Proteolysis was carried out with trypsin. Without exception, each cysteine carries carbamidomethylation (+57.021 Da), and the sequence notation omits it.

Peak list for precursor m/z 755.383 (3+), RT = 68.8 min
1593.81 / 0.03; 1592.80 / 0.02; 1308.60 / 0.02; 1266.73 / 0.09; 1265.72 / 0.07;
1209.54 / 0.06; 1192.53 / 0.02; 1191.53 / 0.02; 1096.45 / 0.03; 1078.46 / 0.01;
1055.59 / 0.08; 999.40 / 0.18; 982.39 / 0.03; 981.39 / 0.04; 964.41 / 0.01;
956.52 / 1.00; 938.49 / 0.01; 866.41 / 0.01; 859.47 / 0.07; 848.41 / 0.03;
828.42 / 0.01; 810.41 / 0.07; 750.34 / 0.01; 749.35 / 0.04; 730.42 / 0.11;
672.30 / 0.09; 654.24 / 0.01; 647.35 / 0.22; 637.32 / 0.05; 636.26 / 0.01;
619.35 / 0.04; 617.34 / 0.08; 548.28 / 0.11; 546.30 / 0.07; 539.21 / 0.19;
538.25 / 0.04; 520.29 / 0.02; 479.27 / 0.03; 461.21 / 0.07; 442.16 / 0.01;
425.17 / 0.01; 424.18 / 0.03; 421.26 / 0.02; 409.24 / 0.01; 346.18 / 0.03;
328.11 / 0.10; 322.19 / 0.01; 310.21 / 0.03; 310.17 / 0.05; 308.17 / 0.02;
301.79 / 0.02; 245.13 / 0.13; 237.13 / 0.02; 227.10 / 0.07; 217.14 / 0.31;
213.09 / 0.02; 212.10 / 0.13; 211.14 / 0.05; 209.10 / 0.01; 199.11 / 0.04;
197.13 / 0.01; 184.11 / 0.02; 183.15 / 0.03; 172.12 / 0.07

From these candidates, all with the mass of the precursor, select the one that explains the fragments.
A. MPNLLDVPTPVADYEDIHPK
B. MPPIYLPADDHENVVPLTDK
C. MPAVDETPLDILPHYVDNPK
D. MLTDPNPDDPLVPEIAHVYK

Option D: MLTDPNPDDPLVPEIAHVYK.

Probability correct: 0.99
Assigned peaks:
- 310.17: y(2) +YK
- 409.24: y(3) +V
- 546.30: y(4) +H
- 617.34: y(5) +A
- 730.42: y(6) +I
- 859.47: y(7) +E
- 956.52: y(8) +P
- 1055.59: y(9) +V
- 1265.72: y(11) +PL
- 1592.80: y(14) +PDD
- 245.13: b(2) +ML
- 346.18: b(3) +T
- 461.21: b(4) +D
- 672.30: b(6) +PN
- 999.40: b(9) +PDD
- 1096.45: b(10) +P
- 1209.54: b(11) +L
- 1308.60: b(12) +V
- 938.49: y(8)-H2O
- 981.39: b(9)-H2O
- 982.39: b(9)-NH3
- 1078.46: b(10)-H2O
- 1191.53: b(11)-H2O
- 1192.53: b(11)-NH3
- 217.14: a(2)
- 183.15: internal PL-CO
- 184.11: internal PN-CO
- 197.13: internal VP
- 199.11: internal PE-CO
- 209.10: internal AH
- 211.14: internal PL
- 212.10: internal PN
- 213.09: internal DP
- 227.10: internal PE
- 237.13: internal HV
- 308.17: internal AHV
- 310.21: internal PLV
- 322.19: internal IAH
- 328.11: internal PDD
- 421.26: internal IAHV
- 424.18: internal DPNP
- 442.16: internal NPDD
- 538.25: internal PDDPL
- 539.21: internal PNPDD
- 548.28: internal PEIAH
- 636.26: internal PNPDDP
- 647.35: internal PEIAHV
- 1593.81: y(14) 13C